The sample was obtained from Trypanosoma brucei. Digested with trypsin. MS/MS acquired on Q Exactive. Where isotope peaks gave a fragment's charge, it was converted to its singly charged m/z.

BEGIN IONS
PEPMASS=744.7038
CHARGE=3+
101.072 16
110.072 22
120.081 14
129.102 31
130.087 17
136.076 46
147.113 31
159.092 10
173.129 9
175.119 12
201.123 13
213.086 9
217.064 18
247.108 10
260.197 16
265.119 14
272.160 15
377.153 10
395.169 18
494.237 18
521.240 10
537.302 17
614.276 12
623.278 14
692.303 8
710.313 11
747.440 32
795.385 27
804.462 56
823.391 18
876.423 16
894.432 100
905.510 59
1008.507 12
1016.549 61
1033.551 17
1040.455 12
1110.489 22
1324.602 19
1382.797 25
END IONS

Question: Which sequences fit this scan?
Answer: EQHVESLAM[+15.9949]SAQTGPINYIK, firm

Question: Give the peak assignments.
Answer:
m/z 894.43: b8
m/z 1016.55: y9-NH3
m/z 905.51: y8
m/z 804.46: y7
m/z 136.08: Y immonium
m/z 747.44: y6
m/z 129.10: y1-H2O
m/z 147.11: y1
m/z 110.07: H immonium
m/z 1110.49: b10-H2O
m/z 494.24: b4
m/z 823.39: b7
m/z 395.17: b3
m/z 537.30: y4
m/z 130.09: y1-NH3
m/z 101.07: Q immonium
m/z 876.42: b8-H2O
m/z 260.20: y2
m/z 272.16: int. SLA
m/z 623.28: b5
m/z 201.12: int. SL
m/z 710.31: b6
m/z 521.24: b9++
m/z 377.15: b3-H2O
m/z 173.13: int. SL-CO
m/z 692.30: b6-H2O

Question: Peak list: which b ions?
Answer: b3, b4, b5, b6, b7, b8 and b9.